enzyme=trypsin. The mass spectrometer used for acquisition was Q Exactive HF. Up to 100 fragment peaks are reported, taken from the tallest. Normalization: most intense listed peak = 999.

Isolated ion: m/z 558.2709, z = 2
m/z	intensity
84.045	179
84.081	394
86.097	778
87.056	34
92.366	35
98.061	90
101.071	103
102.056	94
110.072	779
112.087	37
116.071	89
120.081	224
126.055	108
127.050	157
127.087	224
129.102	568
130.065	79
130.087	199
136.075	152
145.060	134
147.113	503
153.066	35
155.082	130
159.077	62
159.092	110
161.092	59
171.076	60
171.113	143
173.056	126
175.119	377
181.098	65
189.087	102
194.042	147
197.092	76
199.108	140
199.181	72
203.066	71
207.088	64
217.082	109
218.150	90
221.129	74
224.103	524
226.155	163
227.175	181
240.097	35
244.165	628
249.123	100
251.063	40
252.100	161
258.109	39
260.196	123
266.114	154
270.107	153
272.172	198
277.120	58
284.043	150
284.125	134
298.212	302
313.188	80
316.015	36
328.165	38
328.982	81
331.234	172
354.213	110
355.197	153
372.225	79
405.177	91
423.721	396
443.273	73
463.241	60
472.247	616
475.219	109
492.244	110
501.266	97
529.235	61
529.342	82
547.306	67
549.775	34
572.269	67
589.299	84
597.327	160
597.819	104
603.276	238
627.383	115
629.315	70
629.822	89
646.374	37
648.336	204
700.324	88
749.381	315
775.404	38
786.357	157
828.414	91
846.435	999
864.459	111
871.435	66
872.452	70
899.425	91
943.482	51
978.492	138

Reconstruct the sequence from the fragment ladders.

In neutral form, the 2+ precursor at m/z 558.2709 has a mass of 1114.527 Da.

Beginning at water plus a proton (19.018), read the y ions from the C-terminus:
y1 147.113: +128.095 = K
y2 244.165: +97.052 = P
y3 372.225: +128.060 = Q
y4 501.266: +129.041 = E
y5 648.336: +147.070 = F
y6 749.381: +101.045 = T
y7 846.435: +97.054 = P
y8 943.482: +97.047 = P
Remaining mass between the last y ion and MH+: 172.05 = a gap that could be D + G

b ladder as read from the N-terminus, with a proton (1.007) as the base:
b2 173.056: +172.049 = a gap that could be D + G
b3 270.107: +97.051 = P

That gives (172.049 Da)PPTFEQPK; these steps do not settle the rest.

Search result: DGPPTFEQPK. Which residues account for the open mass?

DG weighs 172.048, for the gap of 172.049.
Whole peptide: calculated 1114.529 Da, measured 1114.527.

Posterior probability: 99%
Peak assignments: 147.113: y1 +K | 244.165: y2 +P | 372.225: y3 +Q | 501.266: y4 +E | 648.336: y5 +F | 749.381: y6 +T | 846.435: y7 +P | 423.721: y7++ | 943.482: y8 +P | 472.247: y8++ | 173.056: b2 +DG | 270.107: b3 +P | 129.102: y1-H2O | 130.087: y1-NH3 | 226.155: y2-H2O | 354.213: y3-H2O | 355.197: y3-NH3 | 463.241: y8-H2O++ | 492.244: y9-NH3++ | 252.100: b3-H2O | 145.060: a2 | 405.177: int FEQ | 475.219: int PTFE | 572.269: int PPTFE | 603.276: int PTFEQ | 84.045: imm(E-H2O) | 84.081: imm(K-NH3) | 101.071: imm(Q) | 102.056: imm(E) | 120.081: imm(F)